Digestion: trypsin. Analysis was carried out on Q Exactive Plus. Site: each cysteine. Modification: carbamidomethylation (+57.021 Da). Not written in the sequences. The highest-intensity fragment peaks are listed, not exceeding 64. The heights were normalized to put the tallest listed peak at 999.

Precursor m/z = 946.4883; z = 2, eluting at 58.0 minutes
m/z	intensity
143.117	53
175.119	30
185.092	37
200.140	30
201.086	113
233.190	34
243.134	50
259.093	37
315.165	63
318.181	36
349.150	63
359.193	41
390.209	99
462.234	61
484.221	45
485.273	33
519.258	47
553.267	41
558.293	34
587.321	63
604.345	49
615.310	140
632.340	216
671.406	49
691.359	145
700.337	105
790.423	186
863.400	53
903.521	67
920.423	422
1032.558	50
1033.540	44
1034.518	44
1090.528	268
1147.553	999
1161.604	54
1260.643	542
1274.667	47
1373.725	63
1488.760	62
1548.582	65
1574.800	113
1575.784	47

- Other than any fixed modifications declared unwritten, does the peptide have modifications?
  No, nothing to report.

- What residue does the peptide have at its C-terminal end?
  The residue is arginine (R).

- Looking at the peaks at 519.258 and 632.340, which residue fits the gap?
  A gap of 113.082 fits leucine or isoleucine (L/I), residue mass 113.084.

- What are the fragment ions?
  y1 +R at 175.119, y4 +GAS at 390.209, y5 +Y at 553.267, y6 +F at 700.337, y7 +Y at 863.400, y8 +G at 920.423, y10 +GI at 1090.528, y11 +G at 1147.553, y12 +I at 1260.643, y13 +L at 1373.725, y15 +SN at 1574.800, b3 +AVF at 318.181, b5 +SN at 519.258, b6 +L at 632.340, b6-NH3 at 615.310, a2 at 143.117, a6 at 604.345, internal SNL at 315.165, internal FSN at 349.150, internal FSNL at 462.234

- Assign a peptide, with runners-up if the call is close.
  AVFSNLIGGIGYFYGASR - 99%

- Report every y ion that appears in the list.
  y1, y4, y5, y6, y7, y8, y10, y11, y12, y13 and y15.

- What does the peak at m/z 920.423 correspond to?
  Ion: y8. m/z: 920.423. Corresponds to the last 8 residues (GYFYGASR), charge 1+.

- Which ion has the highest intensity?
  At m/z 1147.553: y11, corresponding to the last 11 residues (GGIGYFYGASR), charge 1+.